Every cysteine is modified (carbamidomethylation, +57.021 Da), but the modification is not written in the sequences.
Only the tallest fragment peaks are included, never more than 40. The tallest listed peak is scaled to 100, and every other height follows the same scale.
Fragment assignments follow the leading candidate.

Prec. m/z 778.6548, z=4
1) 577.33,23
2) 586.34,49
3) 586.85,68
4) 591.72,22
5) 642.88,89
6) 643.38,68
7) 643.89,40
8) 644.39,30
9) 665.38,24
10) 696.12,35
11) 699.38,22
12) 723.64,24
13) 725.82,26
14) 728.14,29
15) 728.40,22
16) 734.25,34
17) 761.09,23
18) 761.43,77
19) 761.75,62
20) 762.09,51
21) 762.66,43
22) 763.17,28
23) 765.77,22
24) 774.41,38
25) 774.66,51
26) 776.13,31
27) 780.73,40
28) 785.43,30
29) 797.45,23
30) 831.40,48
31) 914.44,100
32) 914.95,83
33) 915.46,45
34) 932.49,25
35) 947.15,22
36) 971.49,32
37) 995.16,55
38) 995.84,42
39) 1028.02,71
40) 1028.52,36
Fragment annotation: 914.44 [y15^2], 971.49 [y16^2 +L], 1028.02 [y17^2 +L], 761.09 [y19^3 +VK], 831.40 [b7], 586.34 [b10^2 +VKL], 642.88 [b11^2 +L], 932.49 [b24^3], 699.38 [b6-17], 797.45 [b14-18^2], 728.14 [b19^3 or y18^3], 774.41 [p-18^4]
Assignment: KM[Oxidation]ITPEDVKLLPDDENTPEKRAEKIW
Conf.: 0.90
Formula: C137H223N35O45S | Precursor error: -1.8 ppm | Intensity explained: 33% | Cleavages seen: 5 of 25 | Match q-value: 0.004 | From protein: Recoverin (RCVRN, P35243) | Protein positions: 131-156 | Neutral mass: 3110.590 Da

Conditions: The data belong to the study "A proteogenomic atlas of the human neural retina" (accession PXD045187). The sample is from Homo sapiens. Experimental condition: material: neural retina; clinical group: healthy (no visual impairment). The peptides result from digestion with chymotrypsin. These spectra were measured on timsTOF Pro 2. The fragment scans are low resolution (about ±0.5 m/z).